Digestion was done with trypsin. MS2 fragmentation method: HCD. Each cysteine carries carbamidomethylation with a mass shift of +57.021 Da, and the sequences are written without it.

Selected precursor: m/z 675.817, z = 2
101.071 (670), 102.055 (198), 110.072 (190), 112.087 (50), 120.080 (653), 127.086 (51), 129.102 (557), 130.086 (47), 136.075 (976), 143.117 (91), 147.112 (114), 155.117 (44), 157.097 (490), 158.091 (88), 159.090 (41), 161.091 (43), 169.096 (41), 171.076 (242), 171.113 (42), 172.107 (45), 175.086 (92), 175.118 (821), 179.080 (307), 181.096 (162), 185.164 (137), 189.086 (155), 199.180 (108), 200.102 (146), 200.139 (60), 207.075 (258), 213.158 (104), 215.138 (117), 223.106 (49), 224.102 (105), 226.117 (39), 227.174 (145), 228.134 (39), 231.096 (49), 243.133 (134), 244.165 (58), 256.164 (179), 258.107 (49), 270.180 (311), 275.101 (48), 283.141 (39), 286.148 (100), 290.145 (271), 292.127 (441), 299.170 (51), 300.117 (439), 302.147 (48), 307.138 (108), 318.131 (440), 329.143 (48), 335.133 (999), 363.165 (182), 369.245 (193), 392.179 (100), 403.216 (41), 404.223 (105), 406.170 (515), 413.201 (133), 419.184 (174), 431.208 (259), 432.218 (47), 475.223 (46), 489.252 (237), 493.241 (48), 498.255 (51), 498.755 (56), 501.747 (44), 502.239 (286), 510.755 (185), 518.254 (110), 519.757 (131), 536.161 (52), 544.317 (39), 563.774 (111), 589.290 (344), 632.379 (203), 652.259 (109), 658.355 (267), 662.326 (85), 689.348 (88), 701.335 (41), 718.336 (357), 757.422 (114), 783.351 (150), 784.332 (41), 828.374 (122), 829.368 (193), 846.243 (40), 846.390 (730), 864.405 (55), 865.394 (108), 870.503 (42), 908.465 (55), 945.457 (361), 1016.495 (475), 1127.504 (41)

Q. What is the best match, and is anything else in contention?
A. {"[Carbamyl]-YQAVQEAVEDR": "99%"}

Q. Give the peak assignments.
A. 175.118 -> y1, 290.145 -> y2, 419.184 -> y3, 518.254 -> y4, 589.290 -> y5, 718.336 -> y6, 846.390 -> y7, 945.457 -> y8, 1016.495 -> y9, 207.075 -> b1, 335.133 -> b2, 406.170 -> b3, 158.091 -> y1-NH3, 828.374 -> y7-H2O, 829.368 -> y7-NH3, 563.774 -> y10-H2O 2+, 179.080 -> a1, 307.138 -> a2, 143.117 -> internal AV-CO, 171.113 -> internal AV, 172.107 -> internal QA-CO, 200.102 -> internal QA, 200.139 -> internal VQ-CO, 228.134 -> internal VQ, 258.107 -> internal QE, 299.170 -> internal QAV, 329.143 -> internal QEA, 101.071 -> immonium Q, 102.055 -> immonium E, 112.087 -> immonium R-NH3, 136.075 -> immonium Y

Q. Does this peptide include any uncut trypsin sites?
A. No site was missed.